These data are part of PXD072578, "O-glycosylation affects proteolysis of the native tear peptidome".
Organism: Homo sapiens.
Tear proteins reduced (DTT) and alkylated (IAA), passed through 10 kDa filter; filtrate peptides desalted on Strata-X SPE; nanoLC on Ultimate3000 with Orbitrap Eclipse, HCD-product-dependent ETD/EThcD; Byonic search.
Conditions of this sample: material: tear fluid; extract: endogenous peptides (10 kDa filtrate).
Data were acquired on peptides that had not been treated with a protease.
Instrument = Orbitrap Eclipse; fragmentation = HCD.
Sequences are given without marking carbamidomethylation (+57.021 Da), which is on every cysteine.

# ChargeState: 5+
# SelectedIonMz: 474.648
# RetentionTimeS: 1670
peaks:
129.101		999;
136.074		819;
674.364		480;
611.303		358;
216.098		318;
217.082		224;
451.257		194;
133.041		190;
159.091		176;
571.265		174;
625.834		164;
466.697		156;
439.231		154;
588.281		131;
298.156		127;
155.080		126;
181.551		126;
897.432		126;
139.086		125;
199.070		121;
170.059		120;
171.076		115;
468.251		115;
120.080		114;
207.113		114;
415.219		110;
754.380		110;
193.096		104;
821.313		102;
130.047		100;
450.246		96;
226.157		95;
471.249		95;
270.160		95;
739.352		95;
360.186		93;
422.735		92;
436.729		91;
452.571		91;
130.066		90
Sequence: SGKSFKAGVCPPKKSAQCLRY, probability 0.90
Chemical formula: C103H169N31O29S2 | Calculated monoisotopic mass: 2368.2144 Da | Bonds covered: 7 of 20 | Protein's organism: Homo sapiens | Neutral mass: 2368.204 Da
Marked peaks:
ion	m/z
F immonium	120.080
C(cam) immonium	133.041
Y immonium	136.074
b4	360.186
b9-H2O++	422.735
parent-NH3^5	471.249
y4	611.303
y10++	625.834
y11++	674.364
y5	739.352
y12++	754.380
y7	897.432